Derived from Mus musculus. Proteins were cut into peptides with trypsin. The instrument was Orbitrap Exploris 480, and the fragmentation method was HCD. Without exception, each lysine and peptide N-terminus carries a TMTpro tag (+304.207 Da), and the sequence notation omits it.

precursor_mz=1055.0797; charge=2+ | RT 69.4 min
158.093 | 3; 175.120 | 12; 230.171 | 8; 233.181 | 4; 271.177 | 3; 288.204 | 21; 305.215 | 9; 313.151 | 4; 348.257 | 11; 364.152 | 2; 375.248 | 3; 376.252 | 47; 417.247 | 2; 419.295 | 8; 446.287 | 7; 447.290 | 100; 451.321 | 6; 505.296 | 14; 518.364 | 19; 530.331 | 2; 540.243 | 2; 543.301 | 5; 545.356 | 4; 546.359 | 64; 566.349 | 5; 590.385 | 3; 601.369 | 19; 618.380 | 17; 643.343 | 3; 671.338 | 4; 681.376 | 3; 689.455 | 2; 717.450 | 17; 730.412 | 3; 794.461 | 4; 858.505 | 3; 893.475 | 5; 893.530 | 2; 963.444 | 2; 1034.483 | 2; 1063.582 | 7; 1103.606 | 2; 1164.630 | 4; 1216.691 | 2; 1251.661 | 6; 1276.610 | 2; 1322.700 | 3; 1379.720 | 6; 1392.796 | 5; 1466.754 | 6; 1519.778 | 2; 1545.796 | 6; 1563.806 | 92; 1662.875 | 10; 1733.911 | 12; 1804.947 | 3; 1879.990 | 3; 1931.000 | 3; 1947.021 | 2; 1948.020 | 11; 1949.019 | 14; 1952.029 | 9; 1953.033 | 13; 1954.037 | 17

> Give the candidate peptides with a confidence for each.
AAVPSGASTGIYEALELR
Confidence: 90%

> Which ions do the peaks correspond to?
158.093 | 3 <y1-NH3+>; 175.120 | 12 <y1+>; 230.171 | 8 <?>; 233.181 | 4 <?>; 271.177 | 3 <y2-NH3+>; 288.204 | 21 <y2+>; 305.215 | 9 <whole tag>; 313.151 | 4 <internal-PSGA>; 348.257 | 11 <a1+>; 364.152 | 2 <internal-YEA>; 375.248 | 3 <?>; 376.252 | 47 <b1+>; 417.247 | 2 <y3+>; 419.295 | 8 <a2+>; 446.287 | 7 <?>; 447.290 | 100 <b2+>; 451.321 | 6 <?>; 505.296 | 14 <?>; 518.364 | 19 <a3+>; 530.331 | 2 <y4+>; 540.243 | 2 <?>; 543.301 | 5 <?>; 545.356 | 4 <?>; 546.359 | 64 <b3+>; 566.349 | 5 <?>; 590.385 | 3 <?>; 601.369 | 19 <y5+>; 618.380 | 17 <?>; 643.343 | 3 <?>; 671.338 | 4 <?>; 681.376 | 3 <?>; 689.455 | 2 <?>; 717.450 | 17 <?>; 730.412 | 3 <y6+>; 794.461 | 4 <?>; 858.505 | 3 <b7+>; 893.475 | 5 <y7+>; 893.530 | 2 <?>; 963.444 | 2 <?>; 1034.483 | 2 <?>; 1063.582 | 7 <y9+>; 1103.606 | 2 <b10+>; 1164.630 | 4 <y10+>; 1216.691 | 2 <b11+>; 1251.661 | 6 <y11+>; 1276.610 | 2 <?>; 1322.700 | 3 <y12+>; 1379.720 | 6 <y13+>; 1392.796 | 5 <?>; 1466.754 | 6 <y14+>; 1519.778 | 2 <?>; 1545.796 | 6 <y15-H2O+>; 1563.806 | 92 <y15+>; 1662.875 | 10 <y16+>; 1733.911 | 12 <y17+>; 1804.947 | 3 <?>; 1879.990 | 3 <?>; 1931.000 | 3 <?>; 1947.021 | 2 <?>; 1948.020 | 11 <?>; 1949.019 | 14 <?>; 1952.029 | 9 <?>; 1953.033 | 13 <?>; 1954.037 | 17 <?>

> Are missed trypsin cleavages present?
Zero missed sites.